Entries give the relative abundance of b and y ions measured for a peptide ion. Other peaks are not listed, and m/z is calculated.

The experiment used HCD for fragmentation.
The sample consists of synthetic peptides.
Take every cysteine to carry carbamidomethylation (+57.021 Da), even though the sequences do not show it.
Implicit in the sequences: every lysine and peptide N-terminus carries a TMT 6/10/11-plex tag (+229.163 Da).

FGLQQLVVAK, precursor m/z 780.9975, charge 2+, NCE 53
376.28	26	y_1
377.24	61	b_1
434.26	100	b_2
447.31	23	y_2
546.38	10	y_3
547.34	43	b_3
564.37	12	y_8^2
645.45	3	y_4
675.40	39	b_4
803.46	26	b_5
916.55	5	b_6
1015.61	1	b_7

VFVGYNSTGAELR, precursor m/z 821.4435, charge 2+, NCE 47
175.12	81	y_1
288.20	53	y_2
329.24	100	b_1
417.25	3	y_3
476.31	65	b_2
488.28	3	y_4
545.30	7	y_5
575.38	24	b_3
632.40	51	b_4
646.35	4	y_6
733.38	4	y_7
795.46	15	b_5
847.43	2	y_8
909.50	7	b_6
996.54	2	b_7
1067.51	4	y_10
1166.58	2	y_11
1313.65	2	y_12

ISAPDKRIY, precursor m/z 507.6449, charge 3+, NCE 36
182.08	3	y_1
295.17	2	y_2
343.25	13	b_1
404.77	100	y_4^2
430.29	16	b_2
501.32	27	b_3
510.81	3	y_6^2
535.83	8	b_6^2
546.32	2	y_7^2
589.84	16	y_8^2
713.40	64	b_5
808.52	2	y_4
1020.60	2	y_6
1178.67	3	y_8

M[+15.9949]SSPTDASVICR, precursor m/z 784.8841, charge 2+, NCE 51
175.12	100	y_1
335.15	29	y_2
377.21	8	b_1
448.23	18	y_3
464.24	4	b_2
547.30	12	y_4
551.27	13	b_3
553.27	13	y_10^2
634.33	10	y_5
705.37	90	y_6
820.40	17	y_7
864.40	5	b_6
1018.50	16	y_9
1105.53	15	y_10
1192.56	5	y_11

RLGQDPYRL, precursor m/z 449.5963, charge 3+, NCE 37
132.10	3	y_1
193.64	7	b_1^2
274.66	5	y_4^2
278.69	4	b_3^2
288.20	4	y_2
342.72	8	b_4^2
386.27	2	b_1
400.23	100	b_5^2
448.76	12	b_6^2
451.27	6	y_3
530.29	5	b_7^2
548.32	58	y_4
556.38	11	b_3
663.35	3	y_5
684.44	3	b_4
799.46	3	b_5
848.43	3	y_7

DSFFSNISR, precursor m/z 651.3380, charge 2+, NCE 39
175.12	100	y_1
262.15	19	y_2
345.20	51	b_1
375.24	12	y_3
432.23	35	b_2
489.28	4	y_4
576.31	14	y_5
579.30	70	b_3
723.38	13	y_6
726.37	45	b_4
813.40	32	b_5
870.45	12	y_7
927.44	67	b_6
957.48	66	y_8
1040.53	9	b_7
1127.56	12	b_8

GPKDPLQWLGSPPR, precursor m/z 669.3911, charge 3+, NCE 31
175.12	2	y_1
287.19	1	b_1
369.22	3	y_3
428.77	100	b_4^2
513.28	6	y_5
533.84	7	b_6^2
597.87	12	b_7^2
626.36	5	y_6
690.91	7	b_8^2
747.45	4	b_9^2
775.96	3	b_10^2
812.44	6	y_7
819.47	5	b_11^2
856.53	2	b_4
860.49	2	y_13^2
916.53	1	b_13^2
940.50	4	y_8
1150.64	37	y_10

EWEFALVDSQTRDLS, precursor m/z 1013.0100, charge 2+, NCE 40
359.21	98	b_1
490.26	8	y_4
545.29	32	b_2
591.31	8	y_5
674.33	75	b_3
719.37	16	y_6
806.40	100	y_7
821.40	41	b_4
846.43	5	b_12^2
892.44	68	b_5
903.95	9	b_13^2
921.43	9	y_8
1005.52	31	b_6
1020.50	5	y_9
1104.59	6	b_7
1133.58	10	y_10
1204.62	10	y_11
1219.62	14	b_8
1351.69	11	y_12
1480.73	3	y_13
1666.81	3	y_14

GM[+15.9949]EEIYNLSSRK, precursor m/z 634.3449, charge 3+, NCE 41
266.69	11	y_2^2
287.19	31	b_1
310.21	19	y_3^2
353.72	6	y_4^2
376.28	100	y_1
410.27	17	y_5^2
467.29	11	y_6^2
548.82	14	y_7^2
563.27	17	b_3
605.36	47	y_8^2
619.41	6	y_3
669.88	33	y_9^2
692.31	36	b_4
706.44	14	y_4
734.40	53	y_10^2
805.40	31	b_5
819.52	11	y_5
933.57	22	y_6
1096.63	47	y_7
1209.72	11	y_8
1338.76	6	y_9
1525.75	33	b_11

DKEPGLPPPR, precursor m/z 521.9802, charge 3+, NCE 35
175.12	15	y_1
233.64	5	y_4^2
272.17	3	y_2
345.20	12	b_1
351.73	7	b_2^2
369.22	7	y_3
416.25	47	b_3^2
464.78	4	b_4^2
466.28	36	y_4
493.29	49	b_5^2
549.83	100	b_6^2
579.36	3	y_5
598.36	12	b_7^2
610.37	18	y_9^2
636.38	4	y_6
646.88	2	b_8^2
733.44	26	y_7
831.50	2	b_3
862.48	3	y_8
985.57	2	b_5
1098.66	3	b_6

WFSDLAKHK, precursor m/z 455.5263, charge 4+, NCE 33
257.17	53	y_2^2
290.87	20	y_3^3
314.55	24	y_4^3
352.24	73	y_5^3
376.28	47	y_1
390.59	4	y_6^3
416.25	18	b_1
419.60	3	y_7^3
435.80	74	y_3^2
468.62	3	y_8^3
471.32	94	y_4^2
481.94	2	b_8^3
513.33	39	y_2
527.86	24	y_5^2
563.32	22	b_2
585.37	21	y_6^2
628.89	13	y_7^2
650.35	10	b_3
653.88	36	b_7^2
702.42	7	y_8^2
765.38	100	b_4
878.46	12	b_5
949.50	2	b_6

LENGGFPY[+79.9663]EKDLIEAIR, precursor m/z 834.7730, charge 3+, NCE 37
175.12	100	y_1
288.20	10	y_2
343.25	58	b_1
359.24	54	y_3
472.30	44	b_2
488.28	23	y_4
586.34	18	b_3
593.87	30	y_8^2
601.37	12	y_5
643.36	12	b_4
658.39	8	y_9^2
700.38	49	b_5
714.45	73	y_6
828.43	58	y_11^2
837.42	8	b_10^2
847.45	72	b_6
894.93	43	b_11^2
901.97	7	y_12^2
930.48	7	y_13^2
951.48	13	b_12^2
958.99	14	y_14^2
1008.02	10	b_13^2
1016.01	8	y_15^2
1072.54	18	b_14^2
1080.53	4	y_16^2
1108.06	12	b_15^2
1164.60	21	b_16^2
1186.74	3	y_8
1655.86	3	y_11